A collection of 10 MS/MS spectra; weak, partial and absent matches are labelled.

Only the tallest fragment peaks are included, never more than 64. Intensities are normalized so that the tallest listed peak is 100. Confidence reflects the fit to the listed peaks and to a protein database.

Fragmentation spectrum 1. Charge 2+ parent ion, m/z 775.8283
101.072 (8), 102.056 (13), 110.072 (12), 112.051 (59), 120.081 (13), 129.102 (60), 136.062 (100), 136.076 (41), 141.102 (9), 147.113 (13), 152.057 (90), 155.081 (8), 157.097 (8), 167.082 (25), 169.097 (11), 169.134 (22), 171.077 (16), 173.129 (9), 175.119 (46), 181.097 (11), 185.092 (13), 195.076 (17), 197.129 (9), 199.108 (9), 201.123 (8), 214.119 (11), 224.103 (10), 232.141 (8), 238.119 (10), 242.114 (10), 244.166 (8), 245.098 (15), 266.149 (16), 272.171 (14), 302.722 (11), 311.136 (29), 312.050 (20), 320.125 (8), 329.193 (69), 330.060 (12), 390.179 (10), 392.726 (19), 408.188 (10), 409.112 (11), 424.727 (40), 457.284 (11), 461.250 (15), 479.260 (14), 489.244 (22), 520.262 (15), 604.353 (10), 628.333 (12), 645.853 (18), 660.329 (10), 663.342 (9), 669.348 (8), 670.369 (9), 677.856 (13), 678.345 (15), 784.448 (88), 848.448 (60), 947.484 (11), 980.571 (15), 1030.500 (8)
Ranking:
  S[Phospho]TAS[Phospho]PVPM[Oxidation]FKPGR (55%)
  ST[Phospho]AS[Phospho]PVPM[Oxidation]FKPGR (45%)
Same sequence; the site is what is uncertain.
Identified fragments (first sequence):
Imm-F	120.081
b2-H3PO4	171.077
y1	175.119
y2	232.141
b3-H3PO4	242.114
y3	329.193
y7-CH4SO++	392.726
b4-H3PO4	409.112
y7++	424.727
y4	457.284
int PM[Oxidation]FK	520.262
y5	604.353
y7-CH4SO	784.448
y7	848.448
y9-CH4SO	980.571

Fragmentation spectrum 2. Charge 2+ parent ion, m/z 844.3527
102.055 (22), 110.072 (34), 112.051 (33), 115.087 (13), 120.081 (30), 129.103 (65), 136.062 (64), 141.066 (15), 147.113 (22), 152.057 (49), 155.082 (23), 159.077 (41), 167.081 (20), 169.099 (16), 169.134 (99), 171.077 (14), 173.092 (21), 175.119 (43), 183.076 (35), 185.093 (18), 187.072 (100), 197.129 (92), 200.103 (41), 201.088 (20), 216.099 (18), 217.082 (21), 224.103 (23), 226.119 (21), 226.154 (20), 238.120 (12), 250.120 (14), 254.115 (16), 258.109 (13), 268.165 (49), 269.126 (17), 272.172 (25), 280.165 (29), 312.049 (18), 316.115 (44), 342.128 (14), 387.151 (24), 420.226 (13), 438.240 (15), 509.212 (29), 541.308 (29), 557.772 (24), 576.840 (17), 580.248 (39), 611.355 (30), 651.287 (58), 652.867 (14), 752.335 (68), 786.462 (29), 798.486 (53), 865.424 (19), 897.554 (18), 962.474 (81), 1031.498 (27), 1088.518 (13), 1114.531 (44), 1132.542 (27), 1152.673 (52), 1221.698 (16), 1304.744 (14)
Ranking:
  GEEAATS[Phospho]PLTAASSC[Carbamidomethyl]R (95%)
  GEEAAT[Phospho]SPLTAASSC[Carbamidomethyl]R (5%)
Same sequence; the site is what is uncertain.
Stretches of unproven order: G1-E2, A5-S7, S13-C15
Identified fragments (first sequence):
Imm-E	102.055
a2	159.077
y1	175.119
b2	187.072
b3	316.115
b4	387.151
y4	509.212
y5	580.248
y6	651.287
y7	752.335
y8	865.424
y9	962.474
y10-H3PO4	1031.498
y11-H3PO4	1132.542

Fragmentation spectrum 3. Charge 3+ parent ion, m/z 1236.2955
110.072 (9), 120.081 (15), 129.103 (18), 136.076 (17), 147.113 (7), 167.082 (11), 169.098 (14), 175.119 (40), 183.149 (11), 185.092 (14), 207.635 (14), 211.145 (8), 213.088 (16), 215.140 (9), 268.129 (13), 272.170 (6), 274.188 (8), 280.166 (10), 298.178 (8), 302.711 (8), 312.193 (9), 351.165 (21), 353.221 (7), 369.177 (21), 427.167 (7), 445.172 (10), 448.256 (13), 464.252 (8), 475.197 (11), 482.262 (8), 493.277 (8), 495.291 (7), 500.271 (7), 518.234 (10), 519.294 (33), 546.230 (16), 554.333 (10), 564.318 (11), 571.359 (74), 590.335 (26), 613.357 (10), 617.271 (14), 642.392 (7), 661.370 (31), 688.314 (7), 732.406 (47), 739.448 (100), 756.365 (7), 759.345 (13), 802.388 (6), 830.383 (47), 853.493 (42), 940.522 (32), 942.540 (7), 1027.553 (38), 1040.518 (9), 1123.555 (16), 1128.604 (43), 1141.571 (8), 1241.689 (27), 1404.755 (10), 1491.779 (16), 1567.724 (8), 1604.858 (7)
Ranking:
  APS[Phospho]PLAAAAPITPDM[Oxidation]TPSTTLLSYLTSSNPAPSLVR picked at isotope +2 (99%)
Stretches of unproven order: A1-P2, S3-L5, P10-I11, P13-L21, P32-L34
Identified fragments:
Imm-Y	136.076
int PS-H2O	167.082
b2	169.098
y1	175.119
int PL-CO	183.149
int PS	185.092
int PL	211.145
int PD	213.088
int IT	215.140
y2	274.188
int PSL-H2O	280.166
int PSL	298.178
int PIT	312.193
int PLAA	353.221
b5-H3PO4	448.256
int PS[Phospho]PL	475.197
int PLAAAA	495.291
int PSTTL	500.271
a5	518.234
b6-H3PO4	519.294
b5	546.230
y5-NH3	554.333
y5	571.359
b7-H3PO4	590.335
int PSTTLL	613.357
b6	617.271
y6	642.392
b8-H3PO4	661.370
b7	688.314
b9-H3PO4	732.406
y7	739.448
b8	759.345
a9	802.388
b9	830.383
y8	853.493
y9	940.522
b11-H3PO4	942.540
y10	1027.553
b11	1040.518
b12-H2O	1123.555
y11	1128.604
b12	1141.571
y12	1241.689
y13	1404.755
y14	1491.779
y15	1604.858

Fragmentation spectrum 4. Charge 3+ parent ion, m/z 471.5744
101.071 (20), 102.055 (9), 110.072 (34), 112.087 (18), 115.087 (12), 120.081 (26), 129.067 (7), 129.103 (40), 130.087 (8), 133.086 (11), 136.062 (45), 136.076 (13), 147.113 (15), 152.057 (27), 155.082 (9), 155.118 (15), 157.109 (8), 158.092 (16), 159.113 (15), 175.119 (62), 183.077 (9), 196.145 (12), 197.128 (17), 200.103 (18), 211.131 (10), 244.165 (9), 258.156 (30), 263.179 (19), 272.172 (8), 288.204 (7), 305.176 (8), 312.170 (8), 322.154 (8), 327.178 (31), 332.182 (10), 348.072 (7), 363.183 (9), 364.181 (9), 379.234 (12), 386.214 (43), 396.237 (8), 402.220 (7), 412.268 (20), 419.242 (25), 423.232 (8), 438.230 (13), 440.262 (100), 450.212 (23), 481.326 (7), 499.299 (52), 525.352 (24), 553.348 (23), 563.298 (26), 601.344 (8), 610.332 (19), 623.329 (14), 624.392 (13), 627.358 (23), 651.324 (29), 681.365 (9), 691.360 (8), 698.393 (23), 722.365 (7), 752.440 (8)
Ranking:
  RTS[Phospho]LIAQLQM[Oxidation]R (95%)
  RT[Phospho]SLIAQLQM[Oxidation]R (5%)
Same sequence; the site is what is uncertain.
Stretches of unproven order: R1-T2, S3-I5
Identified fragments (first sequence):
Imm-Q	101.071
Imm-R-NH3	112.087
y1-H2O	157.109
y1-NH3	158.092
y1	175.119
b2	258.156
y2	322.154
b3-H3PO4	327.178
y3-CH4SO	386.214
b4-H3PO4	440.262
y3	450.212
y4-CH4SO	499.299
b5-H3PO4	553.348
y4	563.298
a5	623.329
b6-H3PO4	624.392
y5-CH4SO	627.358
b5	651.324
y5	691.360
y6-CH4SO	698.393
b6	722.365
b7-H3PO4	752.440

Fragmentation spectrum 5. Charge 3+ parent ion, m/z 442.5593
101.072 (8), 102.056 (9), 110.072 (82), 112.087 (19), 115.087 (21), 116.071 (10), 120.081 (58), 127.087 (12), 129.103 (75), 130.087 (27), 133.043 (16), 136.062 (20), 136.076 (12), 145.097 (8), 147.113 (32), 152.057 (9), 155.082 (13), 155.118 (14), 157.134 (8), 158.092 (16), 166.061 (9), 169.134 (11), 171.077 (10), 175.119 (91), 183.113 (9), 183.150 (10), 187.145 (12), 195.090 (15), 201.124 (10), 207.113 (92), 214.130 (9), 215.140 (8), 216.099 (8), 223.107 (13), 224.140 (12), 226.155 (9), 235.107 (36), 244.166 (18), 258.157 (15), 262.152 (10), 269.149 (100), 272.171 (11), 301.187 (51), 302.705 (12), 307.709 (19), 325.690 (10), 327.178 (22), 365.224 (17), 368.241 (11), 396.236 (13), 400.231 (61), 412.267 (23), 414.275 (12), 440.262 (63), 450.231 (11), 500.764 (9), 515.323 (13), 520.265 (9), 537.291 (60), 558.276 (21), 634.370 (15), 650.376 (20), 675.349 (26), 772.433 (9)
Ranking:
  RTS[Phospho]IIC[Carbamidomethyl]TIGPK (95%)
Stretches of unproven order: R1-T2, S3-I5
Identified fragments:
Imm-R-NH3	112.087
y1-H2O	129.103
y1-NH3	130.087
Imm-C(cam)	133.043
y1	147.113
y2-H2O	226.155
y2	244.166
b2	258.157
y3	301.187
b3-H3PO4	327.178
y4	414.275
b4-H3PO4	440.262
y5	515.323
y6	675.349

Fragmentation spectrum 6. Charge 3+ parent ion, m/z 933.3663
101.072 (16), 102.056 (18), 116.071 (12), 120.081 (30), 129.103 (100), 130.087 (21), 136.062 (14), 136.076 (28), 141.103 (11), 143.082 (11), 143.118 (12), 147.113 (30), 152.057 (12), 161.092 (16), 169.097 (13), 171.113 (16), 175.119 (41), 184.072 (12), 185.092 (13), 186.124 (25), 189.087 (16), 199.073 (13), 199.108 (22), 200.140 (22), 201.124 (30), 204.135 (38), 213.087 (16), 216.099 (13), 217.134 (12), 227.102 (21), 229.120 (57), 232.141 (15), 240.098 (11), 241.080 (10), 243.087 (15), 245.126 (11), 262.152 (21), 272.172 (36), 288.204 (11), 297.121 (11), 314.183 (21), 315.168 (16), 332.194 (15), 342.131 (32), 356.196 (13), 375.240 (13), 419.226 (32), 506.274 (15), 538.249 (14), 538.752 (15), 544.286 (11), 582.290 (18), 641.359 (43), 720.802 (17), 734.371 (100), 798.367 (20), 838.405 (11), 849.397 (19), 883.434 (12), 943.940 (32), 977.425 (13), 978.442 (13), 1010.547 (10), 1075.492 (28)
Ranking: none found

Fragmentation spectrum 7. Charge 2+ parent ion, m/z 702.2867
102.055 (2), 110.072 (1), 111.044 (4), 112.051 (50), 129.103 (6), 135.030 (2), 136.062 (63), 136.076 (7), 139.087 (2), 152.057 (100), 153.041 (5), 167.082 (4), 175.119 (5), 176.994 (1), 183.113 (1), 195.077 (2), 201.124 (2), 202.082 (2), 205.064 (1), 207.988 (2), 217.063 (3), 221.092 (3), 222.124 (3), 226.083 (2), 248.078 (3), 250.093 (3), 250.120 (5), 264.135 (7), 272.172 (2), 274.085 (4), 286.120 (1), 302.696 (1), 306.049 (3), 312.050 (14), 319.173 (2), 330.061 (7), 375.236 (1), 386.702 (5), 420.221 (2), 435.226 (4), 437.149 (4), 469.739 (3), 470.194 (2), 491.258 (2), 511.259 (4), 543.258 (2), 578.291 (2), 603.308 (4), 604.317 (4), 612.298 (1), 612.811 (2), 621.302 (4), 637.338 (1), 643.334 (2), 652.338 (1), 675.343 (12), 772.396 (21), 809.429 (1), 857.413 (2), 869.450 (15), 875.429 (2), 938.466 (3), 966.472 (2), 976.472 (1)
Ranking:
  YGM[Oxidation]S[Phospho]PPPSATGSR (99%)
Stretches of unproven order: Y1-G2, M3-S4, G11-S12
Identified fragments:
Imm-Y	136.076
y1	175.119
b2	221.092
y3	319.173
y8++	386.702
y4	420.221
y9++	435.226
b4-H3PO4	437.149
y10-H3PO4++	469.739
y5	491.258
int PPSATG	511.259
y11-H3PO4++	543.258
y6	578.291
y7	675.343
y8	772.396
y9	869.450
y10-H3PO4	938.466

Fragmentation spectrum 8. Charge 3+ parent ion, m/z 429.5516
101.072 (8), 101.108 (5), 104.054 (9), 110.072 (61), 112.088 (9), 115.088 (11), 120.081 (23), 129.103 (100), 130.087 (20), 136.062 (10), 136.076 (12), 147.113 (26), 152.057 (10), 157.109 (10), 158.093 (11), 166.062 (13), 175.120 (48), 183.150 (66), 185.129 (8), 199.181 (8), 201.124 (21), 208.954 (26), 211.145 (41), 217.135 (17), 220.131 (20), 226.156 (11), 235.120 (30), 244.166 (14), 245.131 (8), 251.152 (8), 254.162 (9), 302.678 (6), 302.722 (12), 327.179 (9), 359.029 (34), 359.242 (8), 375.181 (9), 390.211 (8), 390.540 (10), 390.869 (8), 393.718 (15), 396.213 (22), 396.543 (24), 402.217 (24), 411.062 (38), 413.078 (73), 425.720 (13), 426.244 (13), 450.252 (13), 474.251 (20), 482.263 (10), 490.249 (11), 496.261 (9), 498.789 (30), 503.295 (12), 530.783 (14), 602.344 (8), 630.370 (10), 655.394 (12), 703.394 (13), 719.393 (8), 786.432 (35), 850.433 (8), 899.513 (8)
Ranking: no peptide assigned

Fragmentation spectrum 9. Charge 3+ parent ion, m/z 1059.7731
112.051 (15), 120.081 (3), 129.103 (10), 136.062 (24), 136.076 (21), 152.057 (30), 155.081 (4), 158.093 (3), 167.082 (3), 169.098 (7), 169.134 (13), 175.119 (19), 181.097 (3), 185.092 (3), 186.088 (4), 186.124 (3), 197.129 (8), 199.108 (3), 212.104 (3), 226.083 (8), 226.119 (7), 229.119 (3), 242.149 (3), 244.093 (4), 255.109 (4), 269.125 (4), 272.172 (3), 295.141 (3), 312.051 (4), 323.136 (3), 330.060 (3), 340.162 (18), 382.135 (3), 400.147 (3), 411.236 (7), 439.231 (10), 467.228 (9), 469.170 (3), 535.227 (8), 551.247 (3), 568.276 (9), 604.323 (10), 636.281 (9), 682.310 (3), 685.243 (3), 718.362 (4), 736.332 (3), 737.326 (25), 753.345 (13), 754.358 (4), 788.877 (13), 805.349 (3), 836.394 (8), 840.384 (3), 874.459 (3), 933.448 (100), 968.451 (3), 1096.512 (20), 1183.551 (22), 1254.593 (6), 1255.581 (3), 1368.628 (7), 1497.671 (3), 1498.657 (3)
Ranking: unidentified

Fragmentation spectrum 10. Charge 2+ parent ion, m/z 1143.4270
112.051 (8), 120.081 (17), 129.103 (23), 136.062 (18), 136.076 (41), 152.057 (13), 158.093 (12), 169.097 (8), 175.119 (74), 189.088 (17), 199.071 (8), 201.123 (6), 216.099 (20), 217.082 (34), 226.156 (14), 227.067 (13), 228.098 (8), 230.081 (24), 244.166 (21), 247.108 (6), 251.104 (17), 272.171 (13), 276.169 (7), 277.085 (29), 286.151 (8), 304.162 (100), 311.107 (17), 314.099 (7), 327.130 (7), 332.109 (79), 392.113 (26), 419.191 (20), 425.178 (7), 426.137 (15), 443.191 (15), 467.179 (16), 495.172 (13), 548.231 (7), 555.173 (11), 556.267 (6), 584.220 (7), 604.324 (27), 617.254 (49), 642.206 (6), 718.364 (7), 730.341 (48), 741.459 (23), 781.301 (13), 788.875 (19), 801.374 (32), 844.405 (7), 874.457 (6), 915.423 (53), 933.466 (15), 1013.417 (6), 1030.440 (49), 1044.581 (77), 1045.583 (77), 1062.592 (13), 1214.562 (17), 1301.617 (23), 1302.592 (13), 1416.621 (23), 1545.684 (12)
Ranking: no peptide assigned

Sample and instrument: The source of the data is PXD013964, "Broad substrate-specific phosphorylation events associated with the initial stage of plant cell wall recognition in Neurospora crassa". The sample originates from Neurospora crassa. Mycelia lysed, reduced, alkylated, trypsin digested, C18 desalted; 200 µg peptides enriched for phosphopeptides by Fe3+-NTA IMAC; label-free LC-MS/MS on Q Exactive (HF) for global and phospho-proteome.